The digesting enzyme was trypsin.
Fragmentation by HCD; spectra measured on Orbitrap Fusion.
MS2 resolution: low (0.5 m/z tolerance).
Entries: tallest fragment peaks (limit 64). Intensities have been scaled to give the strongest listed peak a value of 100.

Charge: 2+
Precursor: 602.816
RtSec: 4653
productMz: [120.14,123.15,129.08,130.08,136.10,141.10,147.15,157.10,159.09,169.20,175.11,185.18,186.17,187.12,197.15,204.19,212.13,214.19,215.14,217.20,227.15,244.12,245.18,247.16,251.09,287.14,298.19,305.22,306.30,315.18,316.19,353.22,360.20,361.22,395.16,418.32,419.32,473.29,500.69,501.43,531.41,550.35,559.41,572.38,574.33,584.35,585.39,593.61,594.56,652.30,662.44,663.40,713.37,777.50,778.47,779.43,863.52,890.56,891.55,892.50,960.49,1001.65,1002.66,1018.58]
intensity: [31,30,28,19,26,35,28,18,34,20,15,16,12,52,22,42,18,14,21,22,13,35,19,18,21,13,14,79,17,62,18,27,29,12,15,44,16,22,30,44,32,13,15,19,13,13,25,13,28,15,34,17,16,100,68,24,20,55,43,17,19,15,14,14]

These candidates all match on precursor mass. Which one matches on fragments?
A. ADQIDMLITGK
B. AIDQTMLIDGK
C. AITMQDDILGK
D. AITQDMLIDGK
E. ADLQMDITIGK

Selected: A, ADQIDMLITGK. Compare the matched b and y ions: 12 for A, 5 for B, 5 for C, 4 for D and 9 for E.

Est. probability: 0.99
Interpreted peaks:
147.15 y1
204.19 y2
305.22 y3
418.32 y4
531.41 y5
662.44 y6
777.50 y7
890.56 y8
1018.58 y9
187.12 b2
315.18 b3
129.08 y1-H2O
169.20 b2-H2O
298.19 b3-NH3
159.09 a2
287.14 a3
1001.65 b9 or y9-NH3
419.32 y4 13C
663.40 y6 13C